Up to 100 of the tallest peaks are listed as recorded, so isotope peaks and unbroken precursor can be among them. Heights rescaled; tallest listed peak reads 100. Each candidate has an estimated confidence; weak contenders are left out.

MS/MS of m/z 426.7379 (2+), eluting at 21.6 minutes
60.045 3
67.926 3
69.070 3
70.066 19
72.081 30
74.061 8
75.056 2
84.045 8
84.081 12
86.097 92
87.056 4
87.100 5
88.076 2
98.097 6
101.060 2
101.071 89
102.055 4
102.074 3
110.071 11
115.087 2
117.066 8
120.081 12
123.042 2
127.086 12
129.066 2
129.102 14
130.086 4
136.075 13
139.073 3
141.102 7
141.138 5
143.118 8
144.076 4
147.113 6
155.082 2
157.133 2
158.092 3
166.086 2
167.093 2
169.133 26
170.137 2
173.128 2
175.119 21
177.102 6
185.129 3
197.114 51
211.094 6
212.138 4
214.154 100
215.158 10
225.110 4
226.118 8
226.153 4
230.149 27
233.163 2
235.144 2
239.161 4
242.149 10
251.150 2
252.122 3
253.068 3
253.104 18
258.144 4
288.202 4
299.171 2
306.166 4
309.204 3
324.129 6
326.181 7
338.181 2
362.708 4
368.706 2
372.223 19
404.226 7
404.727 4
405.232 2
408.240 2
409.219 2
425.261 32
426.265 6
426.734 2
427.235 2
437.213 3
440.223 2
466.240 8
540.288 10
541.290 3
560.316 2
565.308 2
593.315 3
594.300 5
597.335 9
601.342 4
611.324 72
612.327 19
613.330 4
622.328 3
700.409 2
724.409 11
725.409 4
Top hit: [Carbamidomethyl]-AIADHIR (moderate, 70%)
Observed mass: 851.461 Da
Annotated peaks: 175.12 [y1] | 288.20 [y2] | 540.29 [y4] | 611.32 [y5] | 306.17 [y5²⁺] | 724.41 [y6] | 362.71 [y6²⁺] | 129.07 [b1] | 242.15 [b2] | 158.09 [y1-NH3] | 593.32 [y5-H2O] | 594.30 [y5-NH3] | 101.07 [a1] | 214.15 [a2] | 426.73 [precursor²⁺] | 157.13 [internal-IA-CO] | 185.13 [internal-IA] | 251.15 [internal-HI] | 324.13 [internal-ADH] | 437.21 [internal-IADH] | 86.10 [immonium L/I] | 110.07 [immonium H] | 87.10 [immonium L/I+i] | 102.07 [a1+i] | 215.16 [a2+i] | 427.24 [precursor²⁺+i] | 541.29 [y4+i] | 612.33 [y5+i] | 613.33 [y5+2i] | 725.41 [y6+i]

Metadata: The sample: genotype: wild type; material: liver. The proteins were cleaved with trypsin. Precursor fragmentation: HCD.